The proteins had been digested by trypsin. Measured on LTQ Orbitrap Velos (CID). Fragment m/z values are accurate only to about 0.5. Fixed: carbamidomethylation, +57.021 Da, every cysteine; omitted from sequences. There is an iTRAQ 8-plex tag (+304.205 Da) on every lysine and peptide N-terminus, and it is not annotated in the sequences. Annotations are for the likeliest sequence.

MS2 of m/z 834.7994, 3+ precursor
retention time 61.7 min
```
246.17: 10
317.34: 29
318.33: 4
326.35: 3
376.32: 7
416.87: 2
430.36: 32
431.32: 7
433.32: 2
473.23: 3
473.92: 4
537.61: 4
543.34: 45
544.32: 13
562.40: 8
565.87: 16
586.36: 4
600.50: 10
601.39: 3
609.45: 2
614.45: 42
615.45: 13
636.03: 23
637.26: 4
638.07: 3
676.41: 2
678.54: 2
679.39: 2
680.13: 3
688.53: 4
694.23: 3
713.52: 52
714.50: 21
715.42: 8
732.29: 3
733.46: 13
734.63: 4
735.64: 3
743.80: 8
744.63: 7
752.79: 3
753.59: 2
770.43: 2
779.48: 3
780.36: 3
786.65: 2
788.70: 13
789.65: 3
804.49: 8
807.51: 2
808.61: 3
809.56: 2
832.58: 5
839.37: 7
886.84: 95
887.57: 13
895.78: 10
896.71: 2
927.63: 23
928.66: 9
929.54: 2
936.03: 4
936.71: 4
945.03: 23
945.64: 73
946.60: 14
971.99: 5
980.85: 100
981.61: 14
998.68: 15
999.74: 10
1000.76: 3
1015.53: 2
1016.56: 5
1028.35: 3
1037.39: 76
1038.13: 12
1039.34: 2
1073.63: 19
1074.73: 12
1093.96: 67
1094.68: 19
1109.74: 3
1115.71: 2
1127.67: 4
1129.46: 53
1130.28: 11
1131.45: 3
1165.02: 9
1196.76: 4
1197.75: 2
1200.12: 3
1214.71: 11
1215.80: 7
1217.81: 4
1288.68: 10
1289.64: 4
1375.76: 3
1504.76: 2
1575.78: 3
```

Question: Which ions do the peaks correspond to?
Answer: [(246.17, "y2 +AR"), (317.34, "y3 +A"), (430.36, "y4 +L"), (543.34, "y5 +L"), (614.45, "y6 +A"), (713.52, "y7 +V"), (927.63, "y9 +TL"), (998.68, "y10 +A"), (1127.67, "y11 +E"), (1214.71, "y12 +S"), (376.32, "b1 +A"), (433.32, "b2 +G"), (562.40, "b3 +E"), (676.41, "b5 +GG"), (733.46, "b6 +G"), (832.58, "b7 +V"), (1073.63, "b9 +IQ"), (565.87, "b10(2+) +G"), (1217.81, "b11 +S"), (1288.68, "b12 +A"), (1375.76, "b13 +S"), (688.53, "b13(2+)"), (1504.76, "b14 +E"), (1575.78, "b15 +A"), (788.70, "b15(2+)"), (895.78, "b17(2+) +TL"), (945.03, "b18(2+) +V"), (980.85, "b19(2+) +A"), (1037.39, "b20(2+) +L"), (1093.96, "b21(2+) +L"), (1129.46, "b22(2+) +A"), (1165.02, "b23(2+) +A"), (808.61, "y8-18"), (1109.74, "y11-18"), (1196.76, "y12-18"), (636.03, "b12-18(2+)"), (886.84, "b17-18(2+)"), (936.03, "b18-18(2+)"), (804.49, "a7"), (431.32, "y4 iso1"), (615.45, "y6 iso1"), (714.50, "y7 iso1"), (734.63, "b6 iso1"), (928.66, "y9 iso1"), (999.74, "y10 iso1"), (1074.73, "b9 iso1"), (1215.80, "y12 iso1"), (1289.64, "b12 iso1")]

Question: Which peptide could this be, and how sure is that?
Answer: AGEGGGVIQGSASEATLVALLAAR - 0.99

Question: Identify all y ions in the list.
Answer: y2, y3, y4, y5, y6, y7, y9, y10, y11 and y12.

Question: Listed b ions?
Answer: b1, b2, b3, b5, b6, b7, b9, b10, b11, b12, b13, b14, b15, b17, b18, b19, b20, b21, b22 and b23.

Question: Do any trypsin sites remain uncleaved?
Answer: It has none.

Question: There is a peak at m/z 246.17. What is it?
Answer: m/z 246.17: y2, the last 2 residues (AR), charge 1+.